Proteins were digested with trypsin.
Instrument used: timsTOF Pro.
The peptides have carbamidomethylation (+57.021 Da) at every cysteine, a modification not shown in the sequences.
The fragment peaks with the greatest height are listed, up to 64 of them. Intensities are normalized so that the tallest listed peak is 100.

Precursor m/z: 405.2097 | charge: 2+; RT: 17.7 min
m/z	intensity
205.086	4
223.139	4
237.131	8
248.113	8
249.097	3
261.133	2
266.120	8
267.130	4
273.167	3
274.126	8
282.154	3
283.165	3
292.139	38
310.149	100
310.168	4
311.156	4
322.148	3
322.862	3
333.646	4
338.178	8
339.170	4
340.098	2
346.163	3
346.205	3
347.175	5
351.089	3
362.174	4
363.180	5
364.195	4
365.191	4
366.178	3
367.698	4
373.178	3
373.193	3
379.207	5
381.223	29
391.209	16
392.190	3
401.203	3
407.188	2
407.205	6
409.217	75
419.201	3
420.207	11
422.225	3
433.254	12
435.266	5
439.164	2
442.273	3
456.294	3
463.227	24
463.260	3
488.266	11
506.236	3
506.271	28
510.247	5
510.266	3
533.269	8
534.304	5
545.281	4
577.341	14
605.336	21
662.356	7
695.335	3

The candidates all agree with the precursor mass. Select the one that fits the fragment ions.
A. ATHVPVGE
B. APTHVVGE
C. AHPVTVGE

(A)

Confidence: 0.95
Peak identities:
m/z 310.149: b3
m/z 409.217: b4
m/z 292.139: b3-H2O
m/z 381.223: a4
m/z 506.271: b5
m/z 605.336: b6
m/z 391.209: b4-H2O
m/z 577.341: a6
m/z 433.254: internal HVPV
m/z 338.178: internal THV
m/z 237.131: internal HV
m/z 662.356: b7
m/z 401.203: y4
m/z 282.154: a3